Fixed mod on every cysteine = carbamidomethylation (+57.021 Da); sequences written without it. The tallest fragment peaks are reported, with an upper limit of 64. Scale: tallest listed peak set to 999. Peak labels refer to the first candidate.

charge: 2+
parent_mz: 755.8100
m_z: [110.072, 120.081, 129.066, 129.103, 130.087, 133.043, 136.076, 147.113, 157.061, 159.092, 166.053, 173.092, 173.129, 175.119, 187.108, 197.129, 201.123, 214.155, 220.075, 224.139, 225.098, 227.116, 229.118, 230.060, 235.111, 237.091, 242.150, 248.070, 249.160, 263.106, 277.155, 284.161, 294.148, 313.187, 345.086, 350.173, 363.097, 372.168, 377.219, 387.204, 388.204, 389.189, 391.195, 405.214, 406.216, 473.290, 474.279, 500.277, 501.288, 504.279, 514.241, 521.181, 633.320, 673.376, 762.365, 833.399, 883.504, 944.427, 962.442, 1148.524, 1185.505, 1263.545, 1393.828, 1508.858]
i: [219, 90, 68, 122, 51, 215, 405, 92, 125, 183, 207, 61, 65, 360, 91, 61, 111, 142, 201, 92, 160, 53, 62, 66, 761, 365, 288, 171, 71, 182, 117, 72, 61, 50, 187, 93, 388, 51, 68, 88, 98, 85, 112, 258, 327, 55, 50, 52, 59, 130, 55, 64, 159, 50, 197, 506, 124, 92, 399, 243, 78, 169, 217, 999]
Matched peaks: {"y7": 833.399, "y8": 962.442, "b3": 363.097, "y1": 175.119, "y9": 1148.524, "a1": 133.043, "a2": 220.075, "y6": 762.365, "b3-H2O": 345.086, "immonium W": 159.092, "b2": 248.070, "y10": 1263.545, "y5": 633.320, "y4": 504.279, "y3": 391.195, "y8-H2O": 944.427, "b2-H2O": 230.060}
What it could be:
1) CSDWEAEELSER, near certain, 99%
Mods: only the fixed ones
Error: +0.8 ppm
Share of listed intensity explained: 35%
Observed mass: 1509.605 Da

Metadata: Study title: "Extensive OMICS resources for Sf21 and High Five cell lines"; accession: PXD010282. Species in the dataset: Spodoptera frugiperda and Trichoplusia ni. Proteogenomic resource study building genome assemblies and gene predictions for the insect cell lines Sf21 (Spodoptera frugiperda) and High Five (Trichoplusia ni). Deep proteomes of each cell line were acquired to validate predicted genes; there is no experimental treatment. Sample conditions: strain: Sf21; material: cells; extract: tryptic peptides, high pH reversed-phase prefractionated; method: MaxQuant Andromeda peak list, HCD FTMS. The digest was prepared with trypsin. Where isotope peaks gave a fragment's charge, it was converted to its singly charged m/z.